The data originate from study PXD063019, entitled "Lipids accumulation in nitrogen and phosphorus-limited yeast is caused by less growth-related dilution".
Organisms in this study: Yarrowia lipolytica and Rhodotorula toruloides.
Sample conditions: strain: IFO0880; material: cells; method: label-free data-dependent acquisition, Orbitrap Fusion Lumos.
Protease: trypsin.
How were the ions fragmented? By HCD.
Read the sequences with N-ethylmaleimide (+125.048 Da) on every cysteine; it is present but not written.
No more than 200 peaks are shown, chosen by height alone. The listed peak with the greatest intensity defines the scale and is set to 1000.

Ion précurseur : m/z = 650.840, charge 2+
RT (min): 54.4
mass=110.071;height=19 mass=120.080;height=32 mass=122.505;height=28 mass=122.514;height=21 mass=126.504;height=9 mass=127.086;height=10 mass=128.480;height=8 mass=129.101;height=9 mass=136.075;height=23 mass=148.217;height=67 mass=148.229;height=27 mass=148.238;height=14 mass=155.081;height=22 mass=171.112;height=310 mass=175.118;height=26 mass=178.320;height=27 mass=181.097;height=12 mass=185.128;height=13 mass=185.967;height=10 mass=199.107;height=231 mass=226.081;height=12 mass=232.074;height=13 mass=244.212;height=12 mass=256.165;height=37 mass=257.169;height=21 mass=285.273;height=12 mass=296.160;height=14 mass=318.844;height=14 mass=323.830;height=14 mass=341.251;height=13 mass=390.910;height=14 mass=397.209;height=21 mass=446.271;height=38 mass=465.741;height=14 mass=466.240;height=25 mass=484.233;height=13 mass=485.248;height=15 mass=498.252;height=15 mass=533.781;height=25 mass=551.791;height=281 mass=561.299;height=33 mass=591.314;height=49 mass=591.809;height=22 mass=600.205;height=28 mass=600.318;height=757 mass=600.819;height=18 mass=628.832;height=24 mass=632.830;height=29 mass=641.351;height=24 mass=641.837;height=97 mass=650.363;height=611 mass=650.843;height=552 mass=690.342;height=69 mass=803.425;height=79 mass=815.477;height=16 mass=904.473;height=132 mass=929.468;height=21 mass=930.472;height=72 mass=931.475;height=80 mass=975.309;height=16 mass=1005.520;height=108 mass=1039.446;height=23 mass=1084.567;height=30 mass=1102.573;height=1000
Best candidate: TPPTTLEDALSR, 0.99
Formula: C55H93N15O21 | Calculated mass: 1299.6670 Da | Intensity explained: 72% | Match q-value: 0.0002 | Stretches of unproven order: A9-S11
Ions assigned:
ion	m/z
y1	175.118
y4	446.271
y5	561.299
y6	690.342
y7	803.425
y8	904.473
y9	1005.520
y10	1102.573
y10^2+	551.791
y11^2+	600.318
b2	199.107
b3	296.160
b4	397.209
b5	498.252
y10-H2O	1084.567
y11-H2O^2+	591.314
y11-NH3^2+	591.809
b2-H2O	181.097
a2	171.112
prec-H2O^2+	641.837
prec^2+	650.843
int AL	185.128
y11^2+ iso1	600.819